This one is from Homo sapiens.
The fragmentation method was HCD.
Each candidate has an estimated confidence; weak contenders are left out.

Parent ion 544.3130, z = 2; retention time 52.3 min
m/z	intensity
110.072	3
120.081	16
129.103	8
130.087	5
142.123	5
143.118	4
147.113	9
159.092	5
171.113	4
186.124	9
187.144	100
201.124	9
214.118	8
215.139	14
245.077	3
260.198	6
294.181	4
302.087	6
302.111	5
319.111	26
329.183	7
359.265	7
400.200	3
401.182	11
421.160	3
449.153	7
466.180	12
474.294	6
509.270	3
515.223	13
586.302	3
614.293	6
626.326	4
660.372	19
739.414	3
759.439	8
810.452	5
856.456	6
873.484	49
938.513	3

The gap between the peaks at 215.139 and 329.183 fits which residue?
For a gap of 114.044, the match is asparagine (N), with residue mass 114.043.

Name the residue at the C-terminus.
K (lysine).

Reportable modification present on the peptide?
None.

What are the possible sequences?
1. TINVWDVLK: 0.99

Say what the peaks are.
147.11 = y(1), 260.20 = y(2), 359.27 = y(3), 474.29 = y(4), 660.37 = y(5), 759.44 = y(6), 873.48 = y(7), 215.14 = b(2), 329.18 = b(3), 129.10 = y(1)-H2O, 130.09 = y(1)-NH3, 856.46 = y(7)-NH3, 187.14 = a(2), 186.12 = NV-CO internal, 214.12 = NV internal, 400.20 = NVW internal, 401.18 = VWD internal, 515.22 = NVWD internal, 159.09 = imm(W)

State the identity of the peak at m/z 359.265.
That's y(3) at m/z 359.265, in other words the last 3 residues (VLK), charge 1+.

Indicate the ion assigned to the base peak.
m/z 187.144 is labelled a(2), which refers to the first 2 residues (TI), charge 1+, minus CO.

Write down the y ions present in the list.
y1, y2, y3, y4, y5, y6 and y7.